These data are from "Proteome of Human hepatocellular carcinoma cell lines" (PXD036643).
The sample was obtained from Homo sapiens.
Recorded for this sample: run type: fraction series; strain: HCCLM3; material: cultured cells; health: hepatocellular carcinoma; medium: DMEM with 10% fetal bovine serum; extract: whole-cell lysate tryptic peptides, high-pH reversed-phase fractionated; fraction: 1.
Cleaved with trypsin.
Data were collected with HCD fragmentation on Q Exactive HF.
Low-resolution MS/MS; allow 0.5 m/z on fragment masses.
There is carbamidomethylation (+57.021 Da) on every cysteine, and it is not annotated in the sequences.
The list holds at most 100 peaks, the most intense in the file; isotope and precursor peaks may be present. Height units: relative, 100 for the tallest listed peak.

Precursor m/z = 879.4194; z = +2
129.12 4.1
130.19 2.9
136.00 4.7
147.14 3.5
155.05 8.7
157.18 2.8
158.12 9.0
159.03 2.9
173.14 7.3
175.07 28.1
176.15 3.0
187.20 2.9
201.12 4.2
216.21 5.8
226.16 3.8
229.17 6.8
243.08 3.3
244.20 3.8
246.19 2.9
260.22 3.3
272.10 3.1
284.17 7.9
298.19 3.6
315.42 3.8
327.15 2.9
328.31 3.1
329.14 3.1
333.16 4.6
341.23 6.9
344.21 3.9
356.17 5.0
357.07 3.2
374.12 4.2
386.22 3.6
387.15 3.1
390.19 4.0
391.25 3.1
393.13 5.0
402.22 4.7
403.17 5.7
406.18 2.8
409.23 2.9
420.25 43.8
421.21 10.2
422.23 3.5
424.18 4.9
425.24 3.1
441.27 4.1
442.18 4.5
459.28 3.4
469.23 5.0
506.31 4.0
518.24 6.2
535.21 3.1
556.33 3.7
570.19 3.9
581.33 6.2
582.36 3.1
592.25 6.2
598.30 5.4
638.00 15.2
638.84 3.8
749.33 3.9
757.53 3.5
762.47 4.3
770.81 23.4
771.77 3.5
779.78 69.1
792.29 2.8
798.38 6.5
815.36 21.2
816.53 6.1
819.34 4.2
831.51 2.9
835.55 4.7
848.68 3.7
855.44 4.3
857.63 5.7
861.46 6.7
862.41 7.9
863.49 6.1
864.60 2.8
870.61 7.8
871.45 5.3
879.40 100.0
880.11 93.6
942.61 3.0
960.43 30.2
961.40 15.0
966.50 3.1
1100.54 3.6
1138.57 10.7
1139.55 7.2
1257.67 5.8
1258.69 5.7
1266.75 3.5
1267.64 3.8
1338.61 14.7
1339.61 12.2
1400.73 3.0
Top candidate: AEPGEGTRPATVGDSSAR (prob. 99%)
Calculated mass: 1756.8340 Da
Intensity explained: 43%
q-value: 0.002
Organism: Homo sapiens
Order not shown by the fragments: A1-E2, G4-E5, G6-R8, P9-A10, T11-V12
What each peak is: y1 (175.07) | y2 (246.19) | y3 (333.16) | y4 (420.25) | y5 (535.21) | y6 (592.25) | y8 (792.29) | y10 (960.43) | y13²⁺ (638.00) | y16²⁺ (779.78) | b2 (201.12) | b3 (298.19) | b8 (798.38) | b10 (966.50) | b14 (1338.61) | y1-H2O (157.18) | y1-NH3 (158.12) | y2-NH3 (229.17) | y4-H2O (402.22) | y4-NH3 (403.17) | y5-NH3 (518.24) | y13-NH3 (1257.67) | a2 (173.14) | a4 (327.15) | a12 (1138.57) | y16-H2O²⁺ or y16-NH3²⁺ (770.81) | p-H2O²⁺ (870.61) | y4+i (421.21) | y10+i (961.40) | y13-NH3+i (1258.69) | b14+i (1339.61)